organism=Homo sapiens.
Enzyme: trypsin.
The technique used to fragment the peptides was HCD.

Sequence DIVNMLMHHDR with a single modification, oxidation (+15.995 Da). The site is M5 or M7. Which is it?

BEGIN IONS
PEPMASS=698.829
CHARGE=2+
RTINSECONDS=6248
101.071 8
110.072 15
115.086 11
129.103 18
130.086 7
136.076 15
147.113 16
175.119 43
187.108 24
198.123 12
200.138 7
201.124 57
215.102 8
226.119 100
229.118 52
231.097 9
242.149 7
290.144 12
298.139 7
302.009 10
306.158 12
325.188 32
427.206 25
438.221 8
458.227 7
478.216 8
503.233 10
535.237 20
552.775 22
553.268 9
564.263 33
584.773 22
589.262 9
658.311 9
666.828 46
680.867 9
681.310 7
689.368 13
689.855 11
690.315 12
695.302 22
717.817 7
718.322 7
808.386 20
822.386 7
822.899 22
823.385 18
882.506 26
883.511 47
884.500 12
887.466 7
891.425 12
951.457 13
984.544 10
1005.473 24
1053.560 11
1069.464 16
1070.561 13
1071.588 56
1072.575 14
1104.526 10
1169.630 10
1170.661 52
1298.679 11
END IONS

For b5 at 589.262, y5 at 695.302 and y6 at 808.386, M5 gives a match and placement on M7 gives none. It is on M5, making the peptide DIVNM[+15.9949]LMHHDR.

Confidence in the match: 0.99
Peak assignments: {"110.072": "H immonium", "175.119": "y1", "201.124": "a2", "229.118": "b2", "290.144": "y2", "427.206": "y3", "478.216": "y7(2+)", "503.233": "y8-CH4SO(2+)", "535.237": "y8(2+)", "552.775": "y9-CH4SO(2+)", "564.263": "y4", "584.773": "y9(2+)", "589.262": "b5", "666.828": "precursor-CH4SO(2+)", "690.315": "precursor-NH3(2+)", "695.302": "y5", "808.386": "y6", "891.425": "y7-CH4SO", "1005.473": "y8-CH4SO", "1069.464": "y8"}